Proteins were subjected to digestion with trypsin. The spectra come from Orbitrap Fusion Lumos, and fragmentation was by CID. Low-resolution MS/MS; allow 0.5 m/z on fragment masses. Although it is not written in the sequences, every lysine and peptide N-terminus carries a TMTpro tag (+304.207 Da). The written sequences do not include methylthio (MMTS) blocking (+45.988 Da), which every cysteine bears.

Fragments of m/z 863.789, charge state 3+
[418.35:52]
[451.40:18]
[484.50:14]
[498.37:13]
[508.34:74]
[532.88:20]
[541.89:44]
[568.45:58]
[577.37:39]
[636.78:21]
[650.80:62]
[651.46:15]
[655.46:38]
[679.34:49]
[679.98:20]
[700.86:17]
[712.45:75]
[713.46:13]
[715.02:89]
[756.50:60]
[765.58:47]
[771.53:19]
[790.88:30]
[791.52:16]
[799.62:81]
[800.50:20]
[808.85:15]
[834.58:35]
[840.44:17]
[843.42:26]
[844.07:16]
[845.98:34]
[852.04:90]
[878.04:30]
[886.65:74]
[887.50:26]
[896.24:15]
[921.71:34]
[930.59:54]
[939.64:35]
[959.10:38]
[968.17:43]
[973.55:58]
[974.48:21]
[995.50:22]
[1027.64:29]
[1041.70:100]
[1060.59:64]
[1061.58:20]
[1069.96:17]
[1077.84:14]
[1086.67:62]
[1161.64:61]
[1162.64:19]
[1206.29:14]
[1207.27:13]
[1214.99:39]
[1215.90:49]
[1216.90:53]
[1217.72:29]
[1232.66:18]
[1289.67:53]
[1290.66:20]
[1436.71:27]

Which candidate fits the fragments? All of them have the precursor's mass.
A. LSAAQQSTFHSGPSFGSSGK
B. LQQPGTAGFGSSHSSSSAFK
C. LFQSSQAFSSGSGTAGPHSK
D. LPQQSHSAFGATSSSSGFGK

Answer: D

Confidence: high, 99%
Peaks accounted for: 1041.70: b18(2+); 715.02: b11(2+); 799.62: y5; 712.45: y4; 886.65: y6; 508.34: y2; 1060.59: y8; 650.80: b9(2+); 1086.67: y19(2+); 1161.64: y9; 973.55: y7; 1289.67: y11; 418.35: b1; 679.34: b10(2+); 765.58: b12(2+); 541.89: b7(2+); 968.17: b17(2+); 577.37: b8(2+); 655.46: y3; 939.64: b16(2+); 1436.71: y12; 887.50: y6+i; 843.42: b14-18(2+); 995.50: b6; 974.48: y7+i; 800.50: y5+i; 1290.66: y11+i; 1061.58: y8+i; 771.53: b4; 1162.64: y9+i; 1232.66: y10; 451.40: y1; 1069.96: b19(2+); 840.44: b5-18; 896.24: b15(2+); 808.85: b13(2+); 713.46: y4+i; 498.37: b6(2+) or b2-17